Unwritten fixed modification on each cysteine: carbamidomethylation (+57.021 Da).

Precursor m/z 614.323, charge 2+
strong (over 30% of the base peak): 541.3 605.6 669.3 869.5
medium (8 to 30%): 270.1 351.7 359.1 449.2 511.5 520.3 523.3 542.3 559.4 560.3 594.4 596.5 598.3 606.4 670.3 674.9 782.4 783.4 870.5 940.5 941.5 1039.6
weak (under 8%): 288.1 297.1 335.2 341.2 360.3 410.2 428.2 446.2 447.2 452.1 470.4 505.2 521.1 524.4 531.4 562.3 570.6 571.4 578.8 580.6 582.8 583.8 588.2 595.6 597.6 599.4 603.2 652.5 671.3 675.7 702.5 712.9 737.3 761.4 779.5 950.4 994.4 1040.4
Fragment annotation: 270.1 [b3-H2O], 288.1 [b3], 335.2 [y3], 341.2 [b4-H2O], 359.1 [b4], 360.3 [b4 iso1], 428.2 [b5-H2O], 446.2 [b5], 449.2 [y4], 511.5 [y10-H2O++], 520.3 [y10++], 531.4 [a6], 541.3 [b6-H2O], 542.3 [b6-H2O iso1], 559.4 [b6], 560.3 [b6 iso1], 594.4 [y5-H2O], 598.3 [b7-H2O], 599.4 [b7-H2O iso1], 605.6 [prec-H2O++], 669.3 [y6], 670.3 [y6 iso1], 761.4 [b8-H2O], 779.5 [b8], 782.4 [y7], 783.4 [y7 iso1], 869.5 [y8], 870.5 [y8 iso1], 940.5 [y9], 941.5 [y9 iso1], 1039.6 [y10], 1040.4 [y10 iso1]
Hits:
#1 STVASLGYNTSK (99%)
Calculated monoisotopic mass: 1226.6143 Da; Share of listed intensity explained: 74%; Bond coverage: 7 of 11; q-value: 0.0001; Measured neutral mass: 1226.631 Da; Order taken from the database: S1-T2, G7-Y8, T10-K12

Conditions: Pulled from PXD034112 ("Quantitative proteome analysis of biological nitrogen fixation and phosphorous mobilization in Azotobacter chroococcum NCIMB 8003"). Sample conditions: organism: Azotobacter chroococcum; strain: NCIMB 8003; material: cells. Protease for the digest: trypsin. Spectra were recorded on Orbitrap Fusion using CID fragmentation. The fragment scans are low resolution (about ±0.5 m/z).